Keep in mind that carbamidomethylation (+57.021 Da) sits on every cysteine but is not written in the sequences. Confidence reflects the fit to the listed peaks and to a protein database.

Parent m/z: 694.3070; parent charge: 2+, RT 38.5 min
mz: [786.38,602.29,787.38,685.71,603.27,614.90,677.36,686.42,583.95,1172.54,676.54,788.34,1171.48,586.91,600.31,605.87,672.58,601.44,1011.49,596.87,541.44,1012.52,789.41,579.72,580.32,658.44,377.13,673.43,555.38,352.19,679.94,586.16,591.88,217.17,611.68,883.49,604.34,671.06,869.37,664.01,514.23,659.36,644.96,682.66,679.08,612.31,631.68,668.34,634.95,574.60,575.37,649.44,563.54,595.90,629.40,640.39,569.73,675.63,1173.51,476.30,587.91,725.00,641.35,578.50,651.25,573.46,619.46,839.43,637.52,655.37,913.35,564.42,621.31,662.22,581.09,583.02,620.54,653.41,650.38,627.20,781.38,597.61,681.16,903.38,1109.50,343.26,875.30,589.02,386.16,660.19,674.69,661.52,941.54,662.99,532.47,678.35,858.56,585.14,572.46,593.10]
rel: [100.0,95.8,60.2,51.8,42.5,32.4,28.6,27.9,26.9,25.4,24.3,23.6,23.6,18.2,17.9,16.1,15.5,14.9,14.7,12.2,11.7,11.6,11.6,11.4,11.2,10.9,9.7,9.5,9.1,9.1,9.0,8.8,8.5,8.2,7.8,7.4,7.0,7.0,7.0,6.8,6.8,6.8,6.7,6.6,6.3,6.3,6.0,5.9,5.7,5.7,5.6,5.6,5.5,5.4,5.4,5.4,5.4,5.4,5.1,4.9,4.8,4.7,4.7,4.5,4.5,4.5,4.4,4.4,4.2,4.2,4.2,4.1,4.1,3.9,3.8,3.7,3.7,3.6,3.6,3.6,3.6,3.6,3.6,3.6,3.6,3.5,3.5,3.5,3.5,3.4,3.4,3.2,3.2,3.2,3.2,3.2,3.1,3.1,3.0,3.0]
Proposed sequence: DAREQWPQCPT
Confidence: 0.99
Mods: only the fixed ones | Calculated monoisotopic mass: 1386.5986 Da | Mass error: +0.6 ppm | Neutral mass: 1386.599 Da | Peptide ends: one end was not made by the enzyme | Residues whose order the peaks leave open: D1-R3, E4-Q5, P10-T11
Peaks accounted for: y2+ at 217.17 | b3+ at 343.26 | y3+ at 377.13 | b5+ at 600.31 | y5+ at 602.29 | y5+ isotope at 603.27 | prec-H2O++ at 685.71 | b6+ at 786.38 | b6+ isotope at 787.38 | y6+ at 788.34 | y6+ isotope at 789.41 | b7+ at 883.49 | b8+ at 1011.49 | b8+ isotope at 1012.52 | b9+ at 1171.48

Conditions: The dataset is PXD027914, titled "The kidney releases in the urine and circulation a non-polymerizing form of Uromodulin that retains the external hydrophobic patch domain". Sample organism: Homo sapiens. Sample conditions: method: Orbitrap Fusion Lumos, chymotrypsin digest, CID. The proteins underwent chymotrypsin digestion. These are CID spectra. Expect fragment mass errors of up to 0.5 m/z.